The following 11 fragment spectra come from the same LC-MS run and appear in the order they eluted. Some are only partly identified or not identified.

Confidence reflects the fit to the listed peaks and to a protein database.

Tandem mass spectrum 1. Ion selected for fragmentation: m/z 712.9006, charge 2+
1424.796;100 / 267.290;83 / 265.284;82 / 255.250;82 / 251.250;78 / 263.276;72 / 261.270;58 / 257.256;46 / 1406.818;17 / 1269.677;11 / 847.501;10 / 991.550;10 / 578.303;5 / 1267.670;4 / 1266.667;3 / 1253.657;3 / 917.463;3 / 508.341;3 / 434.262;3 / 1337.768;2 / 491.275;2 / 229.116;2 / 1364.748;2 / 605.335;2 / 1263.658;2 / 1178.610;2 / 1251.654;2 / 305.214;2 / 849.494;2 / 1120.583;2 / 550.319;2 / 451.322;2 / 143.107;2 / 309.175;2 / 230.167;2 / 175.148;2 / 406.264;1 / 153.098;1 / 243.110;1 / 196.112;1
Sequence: [TMTpro]-EGSPNQGK[TMTpro]
Chance of being right: 65%
Fragment annotation:
precursor 1424.796
y5 847.501
y7 991.550
b3 578.303
b6 917.463
y2 508.341
b1 434.262
b2 491.275
whole tag 305.214
a3 550.319
y1 451.322
a1 406.264

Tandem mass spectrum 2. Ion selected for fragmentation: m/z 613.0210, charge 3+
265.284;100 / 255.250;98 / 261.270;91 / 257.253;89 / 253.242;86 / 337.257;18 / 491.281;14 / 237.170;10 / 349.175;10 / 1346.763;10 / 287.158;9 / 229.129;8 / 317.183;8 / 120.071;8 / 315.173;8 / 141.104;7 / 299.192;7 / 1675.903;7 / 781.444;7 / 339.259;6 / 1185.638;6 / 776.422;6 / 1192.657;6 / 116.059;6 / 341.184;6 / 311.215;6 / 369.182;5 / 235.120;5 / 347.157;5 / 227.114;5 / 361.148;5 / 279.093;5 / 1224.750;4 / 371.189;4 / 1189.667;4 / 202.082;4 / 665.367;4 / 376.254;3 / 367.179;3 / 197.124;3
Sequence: unidentified

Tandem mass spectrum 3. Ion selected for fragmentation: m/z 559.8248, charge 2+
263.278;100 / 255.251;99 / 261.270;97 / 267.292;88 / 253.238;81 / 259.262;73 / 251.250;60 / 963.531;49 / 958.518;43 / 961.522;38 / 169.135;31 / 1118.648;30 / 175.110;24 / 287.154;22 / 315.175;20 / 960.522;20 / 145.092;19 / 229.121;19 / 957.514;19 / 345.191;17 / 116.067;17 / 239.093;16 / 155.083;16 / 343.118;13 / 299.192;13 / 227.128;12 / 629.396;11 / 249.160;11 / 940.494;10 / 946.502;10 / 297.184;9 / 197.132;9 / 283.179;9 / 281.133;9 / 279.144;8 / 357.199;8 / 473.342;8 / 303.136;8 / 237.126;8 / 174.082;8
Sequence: unknown

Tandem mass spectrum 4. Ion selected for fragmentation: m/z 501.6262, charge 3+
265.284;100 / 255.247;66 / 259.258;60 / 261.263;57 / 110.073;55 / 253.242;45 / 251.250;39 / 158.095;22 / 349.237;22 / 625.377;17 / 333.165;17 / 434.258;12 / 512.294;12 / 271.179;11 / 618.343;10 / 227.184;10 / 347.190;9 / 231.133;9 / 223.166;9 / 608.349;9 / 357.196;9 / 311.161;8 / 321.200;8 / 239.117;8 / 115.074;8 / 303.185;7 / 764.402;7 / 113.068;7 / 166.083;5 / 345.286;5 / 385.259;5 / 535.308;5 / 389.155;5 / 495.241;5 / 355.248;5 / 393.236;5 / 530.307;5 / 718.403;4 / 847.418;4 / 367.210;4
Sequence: [TMTpro]-ETTQLLVTHR via the M+1 peak
Chance of being right: 99%
Mods: a TMTpro tag on the N-terminus
Fragment annotation:
imm. H 110.073
y1-NH3 158.095
y5 625.377
b1 434.258
y4 512.294
b3-H2O 618.343
a3 608.349
b4 764.402
b2 535.308

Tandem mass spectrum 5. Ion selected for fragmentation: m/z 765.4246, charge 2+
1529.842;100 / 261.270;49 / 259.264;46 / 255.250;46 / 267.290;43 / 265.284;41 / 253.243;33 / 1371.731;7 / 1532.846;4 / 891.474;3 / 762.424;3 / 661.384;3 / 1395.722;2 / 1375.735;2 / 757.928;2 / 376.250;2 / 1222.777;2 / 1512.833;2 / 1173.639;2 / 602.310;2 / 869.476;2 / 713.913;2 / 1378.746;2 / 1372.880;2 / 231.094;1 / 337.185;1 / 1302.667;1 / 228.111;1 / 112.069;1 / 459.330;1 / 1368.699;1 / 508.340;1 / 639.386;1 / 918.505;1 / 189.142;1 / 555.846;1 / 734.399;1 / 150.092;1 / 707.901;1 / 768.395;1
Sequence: [TMTpro]-AGEVTEMGK[TMTpro]
Chance of being right: 65%
Fragment annotation:
precursor 1529.842
b6 891.474
b5 762.424
b4 661.384
b1 376.250
y5 869.476
y2 508.340
y3 639.386

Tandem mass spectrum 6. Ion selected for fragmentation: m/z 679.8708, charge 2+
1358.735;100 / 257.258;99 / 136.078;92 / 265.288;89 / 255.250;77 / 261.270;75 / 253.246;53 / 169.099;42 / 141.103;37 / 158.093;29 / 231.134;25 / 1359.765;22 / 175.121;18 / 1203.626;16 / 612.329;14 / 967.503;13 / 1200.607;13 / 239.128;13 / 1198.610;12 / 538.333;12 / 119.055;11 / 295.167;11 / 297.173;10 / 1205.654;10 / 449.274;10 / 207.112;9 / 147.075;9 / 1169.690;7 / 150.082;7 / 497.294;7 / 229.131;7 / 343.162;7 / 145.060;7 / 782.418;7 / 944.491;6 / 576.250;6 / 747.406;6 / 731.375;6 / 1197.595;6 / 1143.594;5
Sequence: [TMTpro]-SGYPAYLGAR
Chance of being right: 65%
Fragment annotation:
precursor 1358.735
imm. Y 136.078
y1-NH3 158.093
y1 175.121
b3 612.329
y9 967.503
b2 449.274
y2-NH3 229.131
y7 747.406

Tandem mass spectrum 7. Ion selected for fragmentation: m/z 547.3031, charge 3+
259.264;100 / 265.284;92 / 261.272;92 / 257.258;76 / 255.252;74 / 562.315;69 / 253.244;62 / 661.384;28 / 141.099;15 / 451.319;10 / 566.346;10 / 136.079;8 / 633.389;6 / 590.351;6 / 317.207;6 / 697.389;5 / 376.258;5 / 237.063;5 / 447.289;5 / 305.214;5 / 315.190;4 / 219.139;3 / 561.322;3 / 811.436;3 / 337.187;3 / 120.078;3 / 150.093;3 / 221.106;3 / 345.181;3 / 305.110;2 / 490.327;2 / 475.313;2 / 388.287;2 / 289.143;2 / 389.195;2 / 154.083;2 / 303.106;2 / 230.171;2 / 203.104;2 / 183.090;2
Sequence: [TMTpro]-AADVPANMDK[TMTpro]
Chance of being right: 99%
Mods: a TMTpro tag on the N-terminus and a TMTpro tag on K10
Precursor error: -1.3 ppm
Fragment annotation:
b3 562.315
b4 661.384
y1 451.319
y2 566.346
a4 633.389
y3 697.389
b2 447.289
whole tag 305.214
y4 811.436

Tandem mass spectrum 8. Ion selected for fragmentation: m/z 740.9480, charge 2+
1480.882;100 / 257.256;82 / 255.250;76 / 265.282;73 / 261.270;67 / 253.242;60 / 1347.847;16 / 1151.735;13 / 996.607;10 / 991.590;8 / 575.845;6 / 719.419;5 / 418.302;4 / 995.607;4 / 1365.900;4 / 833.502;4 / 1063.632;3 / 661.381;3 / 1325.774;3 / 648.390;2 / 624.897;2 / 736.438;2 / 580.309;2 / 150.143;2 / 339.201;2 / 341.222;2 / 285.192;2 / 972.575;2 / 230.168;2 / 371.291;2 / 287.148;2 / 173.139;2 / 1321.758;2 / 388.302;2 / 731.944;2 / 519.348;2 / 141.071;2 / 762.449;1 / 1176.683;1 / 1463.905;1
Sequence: [TMTpro]-LTEAK[TMTpro]PVD
Chance of being right: 90%
Mods: a TMTpro tag on the N-terminus and a TMTpro tag on K5
Precursor error: +1.4 ppm
Fragment annotation:
precursor 1480.882
b7 1347.847
b5 1151.735
b4 719.419
b1 418.302
y5 833.502
b3 648.390
b6++ 624.897
precursor-H2O++ 731.944
b2 519.348

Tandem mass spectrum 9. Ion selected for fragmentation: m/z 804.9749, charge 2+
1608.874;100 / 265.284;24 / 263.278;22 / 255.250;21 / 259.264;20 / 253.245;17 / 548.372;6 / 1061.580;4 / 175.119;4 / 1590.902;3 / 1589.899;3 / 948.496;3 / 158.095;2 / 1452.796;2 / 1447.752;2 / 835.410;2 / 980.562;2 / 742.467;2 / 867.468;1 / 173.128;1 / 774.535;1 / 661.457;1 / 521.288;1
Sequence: [TMTpro]-TDGQELLPK[TMTpro]
Chance of being right: 85%
Mods: a TMTpro tag on the N-terminus and a TMTpro tag on K9
Precursor error: -1.7 ppm
Fragment annotation:
y2 548.372
b7 1061.580
b6 948.496
b5 835.410
y4 774.535
y3 661.457
b2 521.288

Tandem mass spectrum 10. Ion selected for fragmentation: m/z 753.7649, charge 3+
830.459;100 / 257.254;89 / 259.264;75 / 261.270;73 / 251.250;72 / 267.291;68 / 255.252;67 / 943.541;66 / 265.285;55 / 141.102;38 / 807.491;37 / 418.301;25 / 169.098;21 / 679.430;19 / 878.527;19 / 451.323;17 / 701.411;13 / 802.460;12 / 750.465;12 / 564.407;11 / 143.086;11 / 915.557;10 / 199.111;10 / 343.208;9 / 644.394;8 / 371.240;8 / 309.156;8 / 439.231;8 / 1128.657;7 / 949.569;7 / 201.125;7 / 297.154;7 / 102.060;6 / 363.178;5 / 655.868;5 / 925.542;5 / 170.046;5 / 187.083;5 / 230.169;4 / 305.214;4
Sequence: [TMTpro]-LPEGELPAQAAAGADLK[TMTpro]
Chance of being right: 99%
Mods: a TMTpro tag on the N-terminus and a TMTpro tag on K17
Precursor error: -1.7 ppm
Fragment annotation:
b5 830.459
b6 943.541
y5 807.491
b1 418.301
y3 679.430
y6 878.527
y1 451.323
b4 701.411
a5 802.460
y4 750.465
y2 564.407
b3 644.394
int PAQAA 439.231
y7 949.569
int PAQ 297.154
b6-H2O 925.542
whole tag 305.214

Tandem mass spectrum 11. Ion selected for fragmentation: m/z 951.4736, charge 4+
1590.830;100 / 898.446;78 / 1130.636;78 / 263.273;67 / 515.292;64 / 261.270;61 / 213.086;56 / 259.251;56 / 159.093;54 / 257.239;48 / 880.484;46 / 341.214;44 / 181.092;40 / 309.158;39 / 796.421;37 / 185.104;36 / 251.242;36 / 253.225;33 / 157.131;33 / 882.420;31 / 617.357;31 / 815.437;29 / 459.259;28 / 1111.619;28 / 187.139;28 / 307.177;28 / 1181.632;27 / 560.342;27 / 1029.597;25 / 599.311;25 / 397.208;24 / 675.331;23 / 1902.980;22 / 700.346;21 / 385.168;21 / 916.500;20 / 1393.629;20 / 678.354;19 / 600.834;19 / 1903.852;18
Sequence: [TMTpro]-SPAGPTTLTSSSQALTETQSGPDWQAPDATPTLAN
Chance of being right: 60%
Fragment annotation:
b14 1590.830
b9 1130.636
y5 515.292
imm. W 159.093
y9-NH3 882.420
b4 617.357
b3 560.342
b8 1029.597
y6-NH3 599.311
b7 916.500

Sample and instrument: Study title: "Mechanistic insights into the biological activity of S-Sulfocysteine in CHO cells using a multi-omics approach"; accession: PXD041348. The sample was sourced from Cricetulus griseus. Experimental condition: run type: fraction series; strain: CHO-K1 GS; material: cells; extract: tryptic peptides, high pH reversed-phase fraction; fraction: fraction 2. The digest was prepared with trypsin. Tandem mass spectra were obtained on timsTOF Pro.